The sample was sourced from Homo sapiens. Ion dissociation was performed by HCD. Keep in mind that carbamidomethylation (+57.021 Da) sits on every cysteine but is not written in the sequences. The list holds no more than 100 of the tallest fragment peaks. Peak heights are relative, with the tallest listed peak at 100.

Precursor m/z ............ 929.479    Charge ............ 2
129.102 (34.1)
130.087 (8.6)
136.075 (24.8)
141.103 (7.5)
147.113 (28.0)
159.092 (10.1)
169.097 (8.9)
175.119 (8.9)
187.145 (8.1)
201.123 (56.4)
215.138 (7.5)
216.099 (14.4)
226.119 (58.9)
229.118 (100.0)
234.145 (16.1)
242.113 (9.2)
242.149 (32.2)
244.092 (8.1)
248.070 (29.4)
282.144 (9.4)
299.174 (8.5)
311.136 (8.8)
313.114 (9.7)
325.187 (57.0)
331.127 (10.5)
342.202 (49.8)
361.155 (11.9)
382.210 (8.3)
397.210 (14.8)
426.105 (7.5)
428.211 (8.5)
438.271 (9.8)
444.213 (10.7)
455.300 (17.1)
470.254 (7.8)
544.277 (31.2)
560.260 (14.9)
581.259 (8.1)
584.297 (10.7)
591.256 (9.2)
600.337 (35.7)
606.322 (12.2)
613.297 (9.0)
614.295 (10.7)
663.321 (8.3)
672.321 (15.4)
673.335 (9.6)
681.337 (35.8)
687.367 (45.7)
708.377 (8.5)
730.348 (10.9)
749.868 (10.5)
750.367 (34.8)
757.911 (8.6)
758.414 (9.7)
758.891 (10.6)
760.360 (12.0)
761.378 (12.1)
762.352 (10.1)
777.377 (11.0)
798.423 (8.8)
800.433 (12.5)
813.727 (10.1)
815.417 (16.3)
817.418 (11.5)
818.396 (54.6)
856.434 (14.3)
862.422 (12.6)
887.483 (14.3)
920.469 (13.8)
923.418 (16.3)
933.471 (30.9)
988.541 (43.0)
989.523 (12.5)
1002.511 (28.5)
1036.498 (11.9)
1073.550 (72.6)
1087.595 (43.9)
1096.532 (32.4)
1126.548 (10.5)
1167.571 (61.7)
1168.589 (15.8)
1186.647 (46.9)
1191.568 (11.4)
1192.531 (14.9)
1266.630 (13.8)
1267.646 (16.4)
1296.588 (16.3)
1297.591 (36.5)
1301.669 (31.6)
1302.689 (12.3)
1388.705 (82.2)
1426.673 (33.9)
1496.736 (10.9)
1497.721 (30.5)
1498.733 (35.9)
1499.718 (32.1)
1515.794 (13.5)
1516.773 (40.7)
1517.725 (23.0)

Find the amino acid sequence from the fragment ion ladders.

Neutral precursor mass: 1856.943 Da, from m/z 929.479 at charge 2+.

Reading from the C-terminal end, the y series starts at water plus a proton (19.018):
y1 147.113: +128.095 = K
y2 234.145: +87.032 = S
y3 397.210: +163.065 = Y
y4 544.277: +147.067 = F
y5 681.337: +137.060 = H
y6 818.396: +137.059 = H
y8 1002.511: +184.115 = maybe A + L/I; order not shown
y9 1073.550: +71.039 = A
y10 1186.647: +113.097 = L/I
y11 1301.669: +115.022 = D
y12 1388.705: +87.036 = S
y13 1516.773: +128.068 = Q
Final y -> MH+: 341.18 = an unread stretch

Starting from a proton (1.007), the b series reads from the N-terminus:
b2 229.118: +228.111 = maybe D + L/I, or E + V, or M + P; order not shown
b3 342.202: +113.084 = L/I
b4 470.254: +128.052 = Q
b6 672.321: +202.067 = maybe A + M, or D + S; order not shown
b8 856.434: +184.113 = maybe A + L/I; order not shown

Result: <gap 228.111>LQSDLA<gap 184.115>HHFYSK, incomplete where a mass is shown. Read L as L or I.

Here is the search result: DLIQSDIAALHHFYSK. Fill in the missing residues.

DL weighs 228.111, for the gap of 228.111.
AL weighs 184.121, for the gap of 184.115.
The whole peptide comes to 1856.942 Da, against 1856.943 measured.

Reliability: near certain
Annotated peaks: {"129.102": "y(1)-H2O", "130.087": "y(1)-NH3", "136.075": "Imm-Y", "147.113": "y(1)", "201.123": "a(2)", "216.099": "internal-QS", "229.118": "b(2)", "234.145": "y(2)", "242.149": "internal-IQ", "313.114": "internal-QSD-H2O", "331.127": "internal-QSD", "342.202": "b(3)", "397.210": "y(3)", "444.213": "internal-IQSD", "470.254": "b(4)", "544.277": "y(4)", "663.321": "y(5)-H2O", "672.321": "b(6)", "681.337": "y(5)", "749.868": "y(13)-H2O²⁺", "750.367": "y(13)-NH3²⁺", "758.891": "y(13)²⁺", "815.417": "y(14)²⁺", "818.396": "y(6)", "856.434": "b(8)", "920.469": "precursor-H2O²⁺", "1002.511": "y(8)", "1073.550": "y(9)", "1186.647": "y(10)", "1301.669": "y(11)", "1388.705": "y(12)", "1498.733": "y(13)-H2O", "1499.718": "y(13)-NH3", "1516.773": "y(13)"}